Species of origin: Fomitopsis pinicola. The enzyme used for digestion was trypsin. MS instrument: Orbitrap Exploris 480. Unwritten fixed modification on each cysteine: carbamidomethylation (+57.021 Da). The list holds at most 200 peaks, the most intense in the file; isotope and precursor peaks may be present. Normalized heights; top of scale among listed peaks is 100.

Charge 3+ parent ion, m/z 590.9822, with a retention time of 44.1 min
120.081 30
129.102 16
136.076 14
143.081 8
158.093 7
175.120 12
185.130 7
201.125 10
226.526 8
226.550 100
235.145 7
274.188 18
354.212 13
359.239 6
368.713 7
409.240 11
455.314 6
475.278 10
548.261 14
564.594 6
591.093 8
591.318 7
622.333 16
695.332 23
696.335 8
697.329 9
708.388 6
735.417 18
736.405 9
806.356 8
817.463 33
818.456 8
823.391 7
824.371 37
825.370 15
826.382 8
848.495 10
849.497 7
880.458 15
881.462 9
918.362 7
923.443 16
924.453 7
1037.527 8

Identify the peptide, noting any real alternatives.
1. AGVKHEILVEFCNVR | near certain, 99%

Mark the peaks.
imm. F 120.081
y1-NH3+ 158.093
y1+ 175.120
y2+ 274.188
b5-H2O+ 475.278
y4+ 548.261
b6+ 622.333
y5+ 695.332
y5+ iso1 696.335
b7+ 735.417
y6+ 824.371
y6+ iso1 825.370
b8+ 848.495
b8+ iso1 849.497
y7+ 923.443
y7+ iso1 924.453

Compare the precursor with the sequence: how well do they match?
Theoretical m/z = 590.9822, thus error = +0.1 ppm.

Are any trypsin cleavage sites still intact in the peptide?
1 found, after K4.

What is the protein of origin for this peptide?
beta-glucosidase (FOMPIDRAFT_80649, S8DU32, Fomitopsis schrenkii), residues 528 to 542.